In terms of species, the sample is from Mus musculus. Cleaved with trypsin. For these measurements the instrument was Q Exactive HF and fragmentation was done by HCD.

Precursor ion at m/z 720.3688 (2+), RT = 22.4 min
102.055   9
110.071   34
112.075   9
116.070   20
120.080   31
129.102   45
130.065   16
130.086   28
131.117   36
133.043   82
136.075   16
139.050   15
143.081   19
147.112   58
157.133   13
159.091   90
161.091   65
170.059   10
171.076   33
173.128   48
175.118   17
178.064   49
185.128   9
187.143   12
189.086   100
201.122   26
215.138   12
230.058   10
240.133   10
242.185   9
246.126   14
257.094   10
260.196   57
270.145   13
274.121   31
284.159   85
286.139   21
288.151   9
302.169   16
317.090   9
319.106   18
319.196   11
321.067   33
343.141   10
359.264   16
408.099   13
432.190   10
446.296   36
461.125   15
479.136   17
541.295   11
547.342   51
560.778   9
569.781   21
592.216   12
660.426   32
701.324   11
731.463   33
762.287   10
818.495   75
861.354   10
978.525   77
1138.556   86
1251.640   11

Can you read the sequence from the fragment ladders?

Charge 2+ and m/z 720.3688 put the neutral mass of the precursor at 1438.723 Da.

The y ions, taken from the C-terminus, build up from water plus a proton (19.018):
y1 147.112: +128.094 = K
y2 260.196: +113.084 = L/I
y3 359.264: +99.068 = V
y4 446.296: +87.032 = S
y5 547.342: +101.046 = T
y6 660.426: +113.084 = L/I
y7 731.463: +71.037 = A
y8 818.495: +87.032 = S
y9 978.525: +160.030 = C(+57.02)
y10 1138.556: +160.031 = C(+57.02)
y11 1251.640: +113.084 = L/I
How far from the last y ion to MH+? 188.09 = possibly S + T

b ladder from the N-terminus, baseline proton = 1.007:
b2 189.086: +188.079 = possibly G + M, or S + T
b3 302.169: +113.083 = L/I

So far the sequence reads [188.079]LC[+57.0215]C[+57.0215]SALTSVLK, with masses in place of the unread parts. L stands for leucine or isoleucine, which have the same mass.

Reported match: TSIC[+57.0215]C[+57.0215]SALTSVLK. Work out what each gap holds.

- TS: calculated 188.080, observed 188.079
Peptide mass: 1438.716 Da (calculated).

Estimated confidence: 90%
Assigned peaks: y_1-H2O+ 129.102 | y_1-NH3+ 130.086 | imm(C(cam)) 133.043 | y_1+ 147.112 | int. AL-CO 157.133 | a_2+ 161.091 | b_2-H2O+ 171.076 | int. SI-CO 173.128 | int. AL 185.128 | int. LT-CO 187.143 | b_2+ 189.086 | int. SI 201.122 | int. LT 215.138 | y_2-H2O+ 242.185 | int. IC[+57.0215]-CO 246.126 | y_2+ 260.196 | int. IC[+57.0215] 274.121 | b_3-H2O+ 284.159 | b_3+ 302.169 | int. C[+57.0215]SA 319.106 | int. C[+57.0215]C[+57.0215] 321.067 | y_3+ 359.264 | int. C[+57.0215]C[+57.0215]S 408.099 | int. C[+57.0215]SAL 432.190 | y_4+ 446.296 | int. C[+57.0215]C[+57.0215]SA 479.136 | y_5+ 547.342 | y_10-H2O++ 560.778 | y_10++ 569.781 | y_6+ 660.426 | y_7+ 731.463 | b_7-H2O+ 762.287 | y_8+ 818.495 | y_9+ 978.525 | y_10+ 1138.556 | y_11+ 1251.640